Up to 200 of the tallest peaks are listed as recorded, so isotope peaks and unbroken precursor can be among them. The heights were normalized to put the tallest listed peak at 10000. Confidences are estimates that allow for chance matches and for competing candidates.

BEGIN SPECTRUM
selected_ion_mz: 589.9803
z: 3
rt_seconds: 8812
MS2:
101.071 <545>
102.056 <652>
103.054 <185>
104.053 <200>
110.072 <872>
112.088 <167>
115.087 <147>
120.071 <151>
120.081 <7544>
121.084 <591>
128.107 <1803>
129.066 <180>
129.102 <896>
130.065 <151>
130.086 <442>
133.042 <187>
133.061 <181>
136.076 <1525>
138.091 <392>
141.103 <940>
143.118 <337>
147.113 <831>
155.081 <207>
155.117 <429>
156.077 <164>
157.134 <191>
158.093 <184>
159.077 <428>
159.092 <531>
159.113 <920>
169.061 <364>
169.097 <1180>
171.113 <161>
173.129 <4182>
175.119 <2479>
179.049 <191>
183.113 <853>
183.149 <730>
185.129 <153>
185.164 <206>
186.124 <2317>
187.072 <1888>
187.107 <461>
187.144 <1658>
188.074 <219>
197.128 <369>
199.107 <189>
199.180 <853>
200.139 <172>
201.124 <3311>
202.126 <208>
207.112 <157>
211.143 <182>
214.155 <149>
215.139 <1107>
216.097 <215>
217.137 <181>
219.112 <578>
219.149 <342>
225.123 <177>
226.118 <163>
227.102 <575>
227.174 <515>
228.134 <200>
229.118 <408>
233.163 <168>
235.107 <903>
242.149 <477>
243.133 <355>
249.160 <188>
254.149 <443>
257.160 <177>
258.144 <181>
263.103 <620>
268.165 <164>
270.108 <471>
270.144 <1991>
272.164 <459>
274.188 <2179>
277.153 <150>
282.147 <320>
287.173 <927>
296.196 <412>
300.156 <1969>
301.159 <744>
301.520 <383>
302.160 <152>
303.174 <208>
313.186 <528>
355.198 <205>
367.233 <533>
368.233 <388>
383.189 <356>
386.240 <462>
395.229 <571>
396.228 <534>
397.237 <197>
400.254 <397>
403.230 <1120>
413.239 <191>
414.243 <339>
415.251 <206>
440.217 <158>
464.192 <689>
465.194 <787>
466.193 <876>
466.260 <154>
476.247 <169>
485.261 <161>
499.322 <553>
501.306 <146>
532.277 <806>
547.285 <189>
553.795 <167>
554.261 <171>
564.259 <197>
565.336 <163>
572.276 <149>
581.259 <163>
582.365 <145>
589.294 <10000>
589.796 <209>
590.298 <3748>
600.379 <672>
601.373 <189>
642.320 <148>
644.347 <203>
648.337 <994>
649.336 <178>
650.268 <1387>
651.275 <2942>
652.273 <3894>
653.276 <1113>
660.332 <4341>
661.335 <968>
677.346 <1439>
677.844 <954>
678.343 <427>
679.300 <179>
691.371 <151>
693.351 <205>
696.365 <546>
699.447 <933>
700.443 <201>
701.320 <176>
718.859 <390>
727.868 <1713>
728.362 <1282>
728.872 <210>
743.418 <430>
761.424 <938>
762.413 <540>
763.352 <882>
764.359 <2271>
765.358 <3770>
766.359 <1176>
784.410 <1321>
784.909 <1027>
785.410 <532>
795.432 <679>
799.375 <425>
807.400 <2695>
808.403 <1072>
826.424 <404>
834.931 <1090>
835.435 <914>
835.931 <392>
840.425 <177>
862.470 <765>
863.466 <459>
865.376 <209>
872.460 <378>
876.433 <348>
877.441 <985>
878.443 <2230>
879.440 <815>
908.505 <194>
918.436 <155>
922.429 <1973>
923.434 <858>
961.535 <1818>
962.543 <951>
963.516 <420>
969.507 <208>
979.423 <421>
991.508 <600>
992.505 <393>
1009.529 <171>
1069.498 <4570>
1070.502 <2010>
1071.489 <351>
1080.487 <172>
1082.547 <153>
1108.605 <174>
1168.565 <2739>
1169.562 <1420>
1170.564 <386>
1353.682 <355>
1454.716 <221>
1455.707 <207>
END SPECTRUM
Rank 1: VTITK[+57.0215]VFDFAGEEVR [high]
PTMs: carbamidomethylation on K5
Molecular formula: C80H126N20O25
Theoretical neutral mass: 1766.9203 Da
Mass error: -0.7 ppm
Intensity explained: 46%
From protein: Craniofacial development protein 1 (CFDP1, Q75QI0)
Species: Gallus gallus
Labelled peaks: 175.119: y1+; 274.188: y2+; 403.230: y3+; 532.277: y4+; 660.332: y6+; 807.400: y7+; 922.429: y8+; 1069.498: y9+; 1168.565: y10+; 1353.682: y11+; 677.346: y11++; 727.868: y12++; 784.410: y13++; 834.931: y14++; 201.124: b2+; 699.447: b6+; 961.535: b8+; 1108.605: b9+; 158.093: y1-NH3+; 257.160: y2-NH3+; 642.320: y6-H2O+; 718.859: y12-H2O++; 826.424: y14-NH3++; 183.113: b2-H2O+; 296.196: b3-H2O+; 582.365: b5-H2O+; 173.129: a2+; 101.071: internal AG-CO; 129.066: internal AG; 159.077: internal GE-CO; 169.061: internal GE-H2O; 187.072: internal GE; 187.144: internal TI-CO; 197.128: internal TI-H2O; 215.139: internal TI; 219.112: internal FA; 229.118: internal EV; 235.107: internal FD-CO; 263.103: internal FD; 287.173: internal TK[+57.0215]; 368.233: internal TK[+57.0215]V-H2O; 386.240: internal TK[+57.0215]V; 400.254: internal ITK[+57.0215]; 499.322: internal ITK[+57.0215]V; 501.306: internal TITK[+57.0215]; 547.285: internal K[+57.0215]VFD; 102.056: imm E; 112.088: imm R-NH3; 120.081: imm F; 121.084: imm F isotope; 188.074: internal GE isotope; 202.126: b2+ isotope; 661.335: y6+ isotope; 677.844: y11++ isotope; 678.343: y11++ 2nd isotope; 784.909: y13++ isotope; 785.410: y13++ 2nd isotope; 808.403: y7+ isotope; 835.435: y14++ isotope; 835.931: y14++ 2nd isotope; 923.434: y8+ isotope; 962.543: b8+ isotope; 1070.502: y9+ isotope; 1169.562: y10+ isotope; 1170.564: y10+ 2nd isotope

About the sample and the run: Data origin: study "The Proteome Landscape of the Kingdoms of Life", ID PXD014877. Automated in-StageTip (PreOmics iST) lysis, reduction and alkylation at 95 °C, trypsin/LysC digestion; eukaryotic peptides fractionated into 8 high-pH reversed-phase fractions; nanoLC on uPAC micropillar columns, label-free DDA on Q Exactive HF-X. Sample details: organism: Gallus gallus; fraction: high-pH fraction 7. Protein digestion was performed with trypsin. The spectra were recorded with HCD fragmentation.